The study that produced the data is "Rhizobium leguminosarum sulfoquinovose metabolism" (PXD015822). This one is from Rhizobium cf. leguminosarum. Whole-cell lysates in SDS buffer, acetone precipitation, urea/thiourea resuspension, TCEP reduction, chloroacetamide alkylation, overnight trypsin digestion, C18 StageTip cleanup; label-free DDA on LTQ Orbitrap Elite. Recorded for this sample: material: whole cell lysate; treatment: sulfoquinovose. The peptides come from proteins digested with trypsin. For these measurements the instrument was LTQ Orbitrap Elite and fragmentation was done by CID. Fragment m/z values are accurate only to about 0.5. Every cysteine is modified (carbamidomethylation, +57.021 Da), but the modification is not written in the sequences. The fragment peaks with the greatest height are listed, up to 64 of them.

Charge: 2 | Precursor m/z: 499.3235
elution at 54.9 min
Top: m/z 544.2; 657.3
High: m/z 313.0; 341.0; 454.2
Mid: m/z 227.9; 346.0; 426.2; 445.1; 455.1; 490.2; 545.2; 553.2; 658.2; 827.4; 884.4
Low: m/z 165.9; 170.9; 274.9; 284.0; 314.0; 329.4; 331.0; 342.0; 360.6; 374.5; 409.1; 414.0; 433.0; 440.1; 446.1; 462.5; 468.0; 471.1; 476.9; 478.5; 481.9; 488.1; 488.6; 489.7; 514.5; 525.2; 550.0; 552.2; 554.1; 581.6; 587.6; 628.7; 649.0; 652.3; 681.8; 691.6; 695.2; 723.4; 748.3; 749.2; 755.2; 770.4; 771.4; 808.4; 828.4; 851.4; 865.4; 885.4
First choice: LGGLIVVAGAK [99%]
Elemental formula: C46H84N12O12 | Theoretical neutral mass: 996.6332 Da | Precursor mass error: -0.7 ppm | Matched intensity: 78% | Bonds covered: 9 of 10 | Residues the ladder does not order: G9-A10
Interpreted peaks: y3 at 274.9; y4 at 346.0; y5 at 445.1; y6 at 544.2; y7 at 657.3; y8 at 770.4; y9 at 827.4; y10 at 884.4; b2 at 170.9; b3 at 227.9; b4 at 341.0; b5 at 454.2; b6 at 553.2; b7 at 652.3; b8 at 723.4; b10 at 851.4; a4 at 313.0; a5 at 426.2; a6 at 525.2; p-H2O 2+ at 490.2; y5 isotope at 446.1; b5 isotope at 455.1; y6 isotope at 545.2; b6 isotope at 554.1; y7 isotope at 658.2; y9 isotope at 828.4; y10 isotope at 885.4